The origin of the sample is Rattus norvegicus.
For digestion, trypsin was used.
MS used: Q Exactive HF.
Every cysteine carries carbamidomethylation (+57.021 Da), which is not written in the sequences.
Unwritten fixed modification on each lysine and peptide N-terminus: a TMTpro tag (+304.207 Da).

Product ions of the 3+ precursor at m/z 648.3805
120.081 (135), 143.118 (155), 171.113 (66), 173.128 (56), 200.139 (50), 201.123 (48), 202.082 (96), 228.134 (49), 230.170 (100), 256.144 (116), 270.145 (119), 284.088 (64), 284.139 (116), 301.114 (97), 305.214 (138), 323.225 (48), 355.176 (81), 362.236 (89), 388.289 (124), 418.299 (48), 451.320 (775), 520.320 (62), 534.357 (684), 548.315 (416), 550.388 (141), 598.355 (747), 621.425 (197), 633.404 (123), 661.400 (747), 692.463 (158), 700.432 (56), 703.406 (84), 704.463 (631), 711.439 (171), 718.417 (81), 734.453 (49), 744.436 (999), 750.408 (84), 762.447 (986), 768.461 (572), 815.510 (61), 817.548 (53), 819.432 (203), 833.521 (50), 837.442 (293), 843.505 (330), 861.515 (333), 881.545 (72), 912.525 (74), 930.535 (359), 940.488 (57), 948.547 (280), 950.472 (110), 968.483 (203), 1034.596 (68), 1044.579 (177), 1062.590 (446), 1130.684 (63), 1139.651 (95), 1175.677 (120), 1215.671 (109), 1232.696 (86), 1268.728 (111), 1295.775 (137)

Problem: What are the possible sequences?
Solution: GWLTVSNIGIM(ox)K
Certainty: confident, 99%

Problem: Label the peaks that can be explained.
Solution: b4-H2O (744.44), b4 (762.45), y1 (451.32), y2 (598.36), b3 (661.40), y2-CH4SO (534.36), y4-CH4SO (704.46), y4 (768.46), b7 (1062.59), b2 (548.32), b6-H2O (930.54), b5 (861.52), b5-H2O (843.51), b6 (948.55), b7-H2O (1044.58), y3 (711.44), internal IG-CO (143.12), cleaved tag (305.21), a3 (633.40), b8 (1175.68), b9-NH3 (1215.67), internal SN (202.08), b1 (362.24), b9 (1232.70), y5 (881.55), a7 (1034.60), internal IG (171.11), a2 (520.32), internal TV-CO (173.13), y5-CH4SO (817.55), a5 (833.52), internal NI-CO (200.14), a4 (734.45), internal NI (228.13), internal TV (201.12)
Probable second peptide in the scan: WTSASMPWAAVK, 3+, precursor 648.36. Ions: y2 (550.39), y3 (621.43), y4 (692.46), b4 (750.41), b5 (837.44), b6 (968.48)